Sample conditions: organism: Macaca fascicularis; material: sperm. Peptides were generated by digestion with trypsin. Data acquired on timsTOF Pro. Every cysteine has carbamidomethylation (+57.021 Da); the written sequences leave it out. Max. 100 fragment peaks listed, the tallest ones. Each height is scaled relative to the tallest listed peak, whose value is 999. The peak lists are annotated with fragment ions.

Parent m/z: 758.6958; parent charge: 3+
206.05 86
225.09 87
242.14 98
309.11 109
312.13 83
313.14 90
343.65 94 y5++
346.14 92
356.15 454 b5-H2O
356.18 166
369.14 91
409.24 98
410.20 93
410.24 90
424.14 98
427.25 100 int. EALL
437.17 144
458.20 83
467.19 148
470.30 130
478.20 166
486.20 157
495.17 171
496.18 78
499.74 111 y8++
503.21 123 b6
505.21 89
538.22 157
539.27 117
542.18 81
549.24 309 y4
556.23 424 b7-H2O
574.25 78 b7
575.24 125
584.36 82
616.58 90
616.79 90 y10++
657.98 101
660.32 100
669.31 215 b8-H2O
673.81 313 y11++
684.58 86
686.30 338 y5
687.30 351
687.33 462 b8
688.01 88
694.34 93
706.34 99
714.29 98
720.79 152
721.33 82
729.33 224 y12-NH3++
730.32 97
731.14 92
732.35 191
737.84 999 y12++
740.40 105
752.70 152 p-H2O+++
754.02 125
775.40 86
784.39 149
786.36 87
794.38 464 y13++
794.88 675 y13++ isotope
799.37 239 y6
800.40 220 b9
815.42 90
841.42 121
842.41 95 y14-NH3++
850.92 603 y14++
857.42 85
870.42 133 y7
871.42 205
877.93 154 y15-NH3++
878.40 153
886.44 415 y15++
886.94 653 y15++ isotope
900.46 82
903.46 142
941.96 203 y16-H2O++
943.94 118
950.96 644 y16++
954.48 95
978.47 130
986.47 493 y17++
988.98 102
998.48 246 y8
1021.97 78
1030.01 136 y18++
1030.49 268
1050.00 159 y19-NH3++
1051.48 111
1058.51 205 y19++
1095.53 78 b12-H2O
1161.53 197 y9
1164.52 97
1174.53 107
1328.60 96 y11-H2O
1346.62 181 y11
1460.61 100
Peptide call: GTGSAEALLQNAYQAIHNEMR (almost certain, 99%)
Modified residues: none; Monoisotopic mass: 2273.0859 Da; Share of listed intensity explained: 59%; Cleavages seen: 16 of 20; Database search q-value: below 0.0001; Measured neutral mass: 2273.066 Da